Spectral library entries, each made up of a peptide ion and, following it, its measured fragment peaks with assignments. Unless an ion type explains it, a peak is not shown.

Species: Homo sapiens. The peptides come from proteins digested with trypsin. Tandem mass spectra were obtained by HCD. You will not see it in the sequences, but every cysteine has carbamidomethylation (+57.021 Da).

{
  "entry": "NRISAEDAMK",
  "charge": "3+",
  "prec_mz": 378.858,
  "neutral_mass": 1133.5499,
  "msms": [[129.103, 51, "y1-H2O"], [130.087, 33, "y1-NH3"], [131.082, 7, "SA-CO internal"], [147.113, 68, "y1"], [159.077, 18, "SA internal"], [173.093, 7, "AE-CO internal"], [187.073, 5, "DA internal"], [201.087, 8, "AE internal"], [227.066, 5, "ED-H2O internal"], [227.132, 4, "b4-H2O²⁺"], [236.138, 4, "b4²⁺"], [245.078, 8, "ED internal"], [254.126, 56, "b2-NH3"], [260.145, 4, "y2-H2O"], [271.152, 100, "b2"], [278.154, 48, "y2"], [298.105, 6, "AED-H2O internal"], [316.115, 27, "AED internal"], [349.190, 47, "y3"], [356.241, 14, "a3"], [367.209, 8, "b3-NH3"], [384.236, 45, "b3"], [443.272, 17, "a4"], [453.258, 65, "b4-H2O"], [464.219, 92, "y4"], [471.269, 70, "b4"], [514.310, 41, "a5"], [524.300, 4, "b5-H2O"], [525.282, 7, "b5-NH3"], [542.306, 81, "b5"], [575.251, 39, "y5-H2O"], [593.261, 57, "y5"], [646.282, 5, "y6-H2O"], [664.299, 30, "y6"], [671.349, 8, "b6"], [751.333, 6, "y7"]]
}
Confidence in the match: very high, 99%